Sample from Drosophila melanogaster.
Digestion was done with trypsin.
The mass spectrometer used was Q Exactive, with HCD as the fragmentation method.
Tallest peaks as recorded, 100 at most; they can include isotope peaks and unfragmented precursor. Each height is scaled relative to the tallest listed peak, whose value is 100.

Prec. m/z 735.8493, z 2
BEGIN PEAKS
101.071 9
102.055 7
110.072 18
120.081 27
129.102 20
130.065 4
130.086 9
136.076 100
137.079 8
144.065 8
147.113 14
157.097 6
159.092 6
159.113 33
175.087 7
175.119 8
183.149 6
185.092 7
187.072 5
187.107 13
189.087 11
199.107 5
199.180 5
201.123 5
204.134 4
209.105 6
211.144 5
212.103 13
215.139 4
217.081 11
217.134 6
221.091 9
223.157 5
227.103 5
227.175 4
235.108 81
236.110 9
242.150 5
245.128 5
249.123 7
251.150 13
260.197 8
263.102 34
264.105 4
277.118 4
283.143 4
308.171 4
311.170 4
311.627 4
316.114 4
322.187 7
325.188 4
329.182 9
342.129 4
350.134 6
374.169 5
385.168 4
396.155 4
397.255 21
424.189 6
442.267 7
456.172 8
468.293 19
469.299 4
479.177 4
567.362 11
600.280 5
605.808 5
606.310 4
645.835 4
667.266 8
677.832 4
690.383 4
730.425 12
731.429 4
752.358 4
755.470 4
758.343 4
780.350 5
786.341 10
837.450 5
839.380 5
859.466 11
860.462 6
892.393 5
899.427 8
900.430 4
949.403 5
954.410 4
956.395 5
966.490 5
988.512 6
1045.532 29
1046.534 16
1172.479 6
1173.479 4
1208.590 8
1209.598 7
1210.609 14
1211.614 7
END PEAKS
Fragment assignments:
147.113 y1 +K
260.197 y2 +I
397.255 y3 +H
468.293 y4 +A
567.362 y5 +V
730.425 y6 +Y
859.466 y7 +E
988.512 y8 +E
1045.532 y9 +G
1208.590 y10 +Y
263.102 b2 +DF
129.102 y1-H2O
130.086 y1-NH3
235.108 a2
187.072 int. GE
209.105 int. AH
221.091 int. YG
223.157 int. HI-CO
251.150 int. HI
308.171 int. VAH
316.114 int. GEE
322.187 int. AHI
350.134 int. YGE
479.177 int. YGEE
102.055 imm E
110.072 imm H
120.081 imm F
136.076 imm Y
137.079 imm Y isotope
236.110 a2 isotope
264.105 b2 isotope
469.299 y4 isotope
731.429 y6 isotope
860.462 y7 isotope
1046.534 y9 isotope
1209.598 y10 isotope
ID: DFYGEEYVAHIK (very strong)
PTMs: none
Intensity explained: 58%
Backbone bonds with an ion: 10 of 11
Order taken from the database: D1-F2